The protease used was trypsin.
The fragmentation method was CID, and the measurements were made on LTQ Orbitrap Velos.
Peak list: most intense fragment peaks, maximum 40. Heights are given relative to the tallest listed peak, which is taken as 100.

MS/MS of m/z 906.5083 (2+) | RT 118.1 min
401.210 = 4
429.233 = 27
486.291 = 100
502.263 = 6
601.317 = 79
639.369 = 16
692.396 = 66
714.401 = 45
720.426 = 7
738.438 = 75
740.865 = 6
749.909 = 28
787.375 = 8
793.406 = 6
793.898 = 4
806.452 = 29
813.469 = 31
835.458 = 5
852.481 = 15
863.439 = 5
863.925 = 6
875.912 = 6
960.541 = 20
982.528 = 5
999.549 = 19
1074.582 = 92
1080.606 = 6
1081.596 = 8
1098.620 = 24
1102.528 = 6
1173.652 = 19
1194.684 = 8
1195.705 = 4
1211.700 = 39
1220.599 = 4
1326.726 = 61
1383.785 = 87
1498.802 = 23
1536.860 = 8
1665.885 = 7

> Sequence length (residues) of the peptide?
Residues: 16.

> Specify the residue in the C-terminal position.
The residue is lysine (K).

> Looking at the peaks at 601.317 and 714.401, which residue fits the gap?
Between the peaks lies a gap of 113.084, matching leucine or isoleucine (L/I), for which the residue mass is 113.084.

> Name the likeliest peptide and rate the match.
1. SLLDPLVNFVLDPIEK [0.99]

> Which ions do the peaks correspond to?
486.291 is y4, 1074.582 is y9, 1383.785 is y12, 601.317 is y5, 738.438 is b7, 692.396 is y12(2+), 1326.726 is b12, 714.401 is y6, 1211.700 is b11, 813.469 is y7, 806.452 is y14(2+), 749.909 is y13(2+), 429.233 is b4, 1098.620 is b10, 1498.802 is y13, 960.541 is y8, 999.549 is b9, 1173.652 is y10, 639.369 is b6, 852.481 is b8, 1536.860 is b14, 1194.684 is b11-NH3, 1081.596 is b10-NH3, 720.426 is b7-H2O, 1080.606 is b10-H2O, 835.458 is b8-NH3, 982.528 is b9-NH3

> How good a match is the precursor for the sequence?
The computed m/z is 906.5113; the error is therefore -3.3 ppm.

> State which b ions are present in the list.
b4, b6, b7, b8, b9, b10, b11, b12 and b14.